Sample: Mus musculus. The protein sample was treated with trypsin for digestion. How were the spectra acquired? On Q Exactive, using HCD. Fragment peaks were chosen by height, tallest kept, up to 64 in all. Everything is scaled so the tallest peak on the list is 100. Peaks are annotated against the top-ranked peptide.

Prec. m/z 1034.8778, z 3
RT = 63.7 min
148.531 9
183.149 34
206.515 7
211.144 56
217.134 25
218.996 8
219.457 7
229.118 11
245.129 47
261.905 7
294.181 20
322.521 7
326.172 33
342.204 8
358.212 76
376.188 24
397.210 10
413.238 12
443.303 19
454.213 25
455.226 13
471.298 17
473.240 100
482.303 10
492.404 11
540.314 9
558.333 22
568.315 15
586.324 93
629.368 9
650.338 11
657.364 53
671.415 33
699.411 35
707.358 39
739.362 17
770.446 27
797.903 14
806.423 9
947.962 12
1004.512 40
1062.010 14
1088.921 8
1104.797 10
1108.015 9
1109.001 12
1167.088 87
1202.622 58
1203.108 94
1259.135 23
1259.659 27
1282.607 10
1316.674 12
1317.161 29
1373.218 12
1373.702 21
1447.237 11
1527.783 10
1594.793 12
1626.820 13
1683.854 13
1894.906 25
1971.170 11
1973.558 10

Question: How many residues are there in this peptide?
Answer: 28 residues in total.

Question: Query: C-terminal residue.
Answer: Residue: lysine (K).

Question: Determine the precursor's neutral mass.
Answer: 3101.612 Da, the result of (m/z minus 1.00728) times 3.

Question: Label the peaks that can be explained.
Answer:
* 294.181 = y2 +FK
* 454.213 = y3 +C(cam)
* 650.338 = y5 +PV
* 707.358 = y6 +G
* 806.423 = y7 +V
* 1594.793 = y13
* 797.903 = y13++
* 1894.906 = y17
* 947.962 = y17++
* 1004.512 = y18++ +I
* 1062.010 = y19++ +D
* 1167.088 = y21++ +PL
* 1202.622 = y22++ +A
* 1259.135 = y23++ +I
* 1316.674 = y24++ +D
* 1373.218 = y25++ +L
* 211.144 = b2 +LP
* 358.212 = b3 +F
* 471.298 = b4 +L
* 586.324 = b5 +D
* 699.411 = b6 +I
* 770.446 = b7 +A
* 568.315 = b5-H2O
* 183.149 = a2
* 443.303 = a4
* 558.333 = a5
* 671.415 = a6
* 217.134 = internal-PF-CO
* 229.118 = internal-LD
* 245.129 = internal-PF
* 326.172 = internal-PLD
* 342.204 = internal-LDI
* 376.188 = internal-FLD
* 397.210 = internal-DIAP
* 413.238 = internal-LDIA
* 473.240 = internal-PFLD
* 657.364 = internal-PFLDIA

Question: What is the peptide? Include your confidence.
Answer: LPFLDIAPLDIGGADQEFRVEVGPVC(cam)FK
Certainty: near certain, 99%